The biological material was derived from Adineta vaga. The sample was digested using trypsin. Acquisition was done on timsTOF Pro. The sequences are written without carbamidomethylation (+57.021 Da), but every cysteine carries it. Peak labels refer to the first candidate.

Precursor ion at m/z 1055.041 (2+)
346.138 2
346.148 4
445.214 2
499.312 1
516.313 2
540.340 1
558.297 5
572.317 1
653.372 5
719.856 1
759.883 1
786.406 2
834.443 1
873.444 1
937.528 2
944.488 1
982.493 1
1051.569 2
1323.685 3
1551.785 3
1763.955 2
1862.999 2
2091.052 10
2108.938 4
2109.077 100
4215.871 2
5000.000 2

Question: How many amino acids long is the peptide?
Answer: Length: 19 residues.

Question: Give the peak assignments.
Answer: y4+ (516.31) | y5+ (653.37) | y8+ (937.53) | y9+ (1051.57) | y12+ (1323.69) | y13++ (719.86) | y14+ (1551.79) | y16+ (1763.96) | y17+ (1863.00) | b3+ (346.15) | b4+ (445.21) | b5+ (558.30) | b7+ (786.41) | b8+ (873.44) | b9+ (944.49) | precursor+ (2109.08)

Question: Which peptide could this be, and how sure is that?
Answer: MDVVILDSANNGNIHQQIK (99%)

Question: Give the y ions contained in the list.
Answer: y4, y5, y8, y9, y12, y13, y14, y16 and y17.

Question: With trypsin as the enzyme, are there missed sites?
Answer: The peptide contains none.

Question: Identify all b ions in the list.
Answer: b3, b4, b5, b7, b8 and b9.